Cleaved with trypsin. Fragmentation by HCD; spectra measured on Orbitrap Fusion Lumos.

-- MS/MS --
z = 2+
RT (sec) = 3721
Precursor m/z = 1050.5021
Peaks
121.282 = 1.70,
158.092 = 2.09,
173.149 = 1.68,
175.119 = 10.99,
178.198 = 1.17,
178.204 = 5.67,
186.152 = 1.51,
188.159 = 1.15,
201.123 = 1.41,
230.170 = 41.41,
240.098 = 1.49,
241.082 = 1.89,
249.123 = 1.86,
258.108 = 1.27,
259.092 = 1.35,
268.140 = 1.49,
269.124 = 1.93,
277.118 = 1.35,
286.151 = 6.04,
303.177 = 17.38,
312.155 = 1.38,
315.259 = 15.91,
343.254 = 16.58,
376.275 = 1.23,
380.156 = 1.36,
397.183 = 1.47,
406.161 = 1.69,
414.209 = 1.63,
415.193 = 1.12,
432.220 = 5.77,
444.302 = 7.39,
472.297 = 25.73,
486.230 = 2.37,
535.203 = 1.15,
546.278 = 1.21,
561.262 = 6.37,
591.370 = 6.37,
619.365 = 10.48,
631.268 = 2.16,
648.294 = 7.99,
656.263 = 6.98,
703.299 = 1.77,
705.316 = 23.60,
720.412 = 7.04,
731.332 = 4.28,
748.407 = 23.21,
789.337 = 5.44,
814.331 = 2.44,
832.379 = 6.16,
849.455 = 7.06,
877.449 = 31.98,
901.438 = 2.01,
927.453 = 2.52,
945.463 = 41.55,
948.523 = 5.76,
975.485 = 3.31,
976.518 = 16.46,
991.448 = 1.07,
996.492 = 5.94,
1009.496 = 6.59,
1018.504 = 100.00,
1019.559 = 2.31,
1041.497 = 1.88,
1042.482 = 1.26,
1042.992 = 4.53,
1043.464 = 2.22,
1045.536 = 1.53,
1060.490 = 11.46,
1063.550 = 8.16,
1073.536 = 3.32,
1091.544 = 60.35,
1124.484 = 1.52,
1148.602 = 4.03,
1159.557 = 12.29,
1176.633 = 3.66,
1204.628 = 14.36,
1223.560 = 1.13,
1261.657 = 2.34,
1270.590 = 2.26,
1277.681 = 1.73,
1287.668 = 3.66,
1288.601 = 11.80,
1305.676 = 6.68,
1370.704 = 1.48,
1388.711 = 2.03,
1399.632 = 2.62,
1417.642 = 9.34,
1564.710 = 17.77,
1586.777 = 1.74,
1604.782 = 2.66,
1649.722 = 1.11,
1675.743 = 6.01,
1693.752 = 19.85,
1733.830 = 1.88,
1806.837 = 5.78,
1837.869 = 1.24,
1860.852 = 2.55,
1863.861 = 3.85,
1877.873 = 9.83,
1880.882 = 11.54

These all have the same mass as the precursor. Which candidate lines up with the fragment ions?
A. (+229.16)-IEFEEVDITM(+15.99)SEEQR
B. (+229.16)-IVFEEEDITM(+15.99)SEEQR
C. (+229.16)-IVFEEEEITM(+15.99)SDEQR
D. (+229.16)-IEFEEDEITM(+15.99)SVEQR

Candidate A. In terms of matched b and y ions, the counts are 16 for A, 11 for B, 6 for C and 9 for D.

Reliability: secure
Fragment annotation: 1018.504 -> p-CH4SO++, 1091.544 -> b7+, 945.463 -> y8-CH4SO+, 230.170 -> intact tag, 877.449 -> b5+, 472.297 -> b2+, 748.407 -> b4+, 1693.752 -> y14-CH4SO+, 1564.710 -> y13-CH4SO+, 303.177 -> y2+, 343.254 -> b1+, 976.518 -> b6+, 315.259 -> a1+, 1204.628 -> b8+, 1159.557 -> y10-CH4SO+, 1288.601 -> y11-CH4SO+, 1060.490 -> y9-CH4SO+, 175.119 -> y1+, 619.365 -> b3+, 1417.642 -> y12-CH4SO+, 1063.550 -> a7+, 648.294 -> y5+, 444.302 -> a2+, 849.455 -> a5+, 720.412 -> a4+, 1305.676 -> b9+, 591.370 -> a3+, 561.262 -> y4+, 832.379 -> y7-CH4SO+, 286.151 -> y2-NH3+, 432.220 -> y3+, 948.523 -> a6+, 731.332 -> y6-CH4SO+, 1176.633 -> a8+, 1287.668 -> b9-H2O+, 1073.536 -> b7-H2O+, 1604.782 -> b12-CH4SO+, 631.268 -> y5-NH3+, 158.092 -> y1-NH3+, 1388.711 -> b10-CH4SO+, 1733.830 -> b13-CH4SO+, 1041.497 -> p-H2O++, 1277.681 -> a9+, 406.161 -> internal EFE, 414.209 -> y3-H2O+, 1124.484 -> y9+, 535.203 -> internal EFEE, 1223.560 -> y10+, 415.193 -> y3-NH3+, 991.448 -> y8-H2O+